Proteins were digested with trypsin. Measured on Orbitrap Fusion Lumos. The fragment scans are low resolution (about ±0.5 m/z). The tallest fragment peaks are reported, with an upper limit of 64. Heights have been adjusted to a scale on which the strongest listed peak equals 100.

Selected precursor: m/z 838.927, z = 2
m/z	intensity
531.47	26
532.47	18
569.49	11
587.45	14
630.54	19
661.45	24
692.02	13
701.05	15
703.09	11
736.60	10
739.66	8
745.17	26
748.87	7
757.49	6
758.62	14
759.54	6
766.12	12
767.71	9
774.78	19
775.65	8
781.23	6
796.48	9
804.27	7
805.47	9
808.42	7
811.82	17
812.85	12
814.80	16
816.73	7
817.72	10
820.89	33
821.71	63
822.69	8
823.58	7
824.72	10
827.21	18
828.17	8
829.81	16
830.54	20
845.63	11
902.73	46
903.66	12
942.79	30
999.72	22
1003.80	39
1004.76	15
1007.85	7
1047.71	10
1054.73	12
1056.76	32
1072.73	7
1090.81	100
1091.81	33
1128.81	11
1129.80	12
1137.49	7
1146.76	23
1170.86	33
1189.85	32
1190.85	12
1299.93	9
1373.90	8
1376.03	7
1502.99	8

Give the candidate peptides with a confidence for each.
TSLGEVSTGSQVNLER 99%

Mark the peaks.
ion	m/z
y4	531.47
b6-H2O	569.49
b6	587.45
y5	630.54
y14(2+)	745.17
b8-H2O	757.49
y6	758.62
y6 13C	759.54
y7	845.63
y8	902.73
y8 13C	903.66
y9	1003.80
y9 13C	1004.76
b11	1047.71
y10-H2O	1072.73
y10	1090.81
y10 13C	1091.81
b12-H2O	1128.81
b12-NH3	1129.80
b12	1146.76
y11	1189.85
y11 13C	1190.85
b14	1373.90
y13	1376.03
b15	1502.99

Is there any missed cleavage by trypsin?
It has none.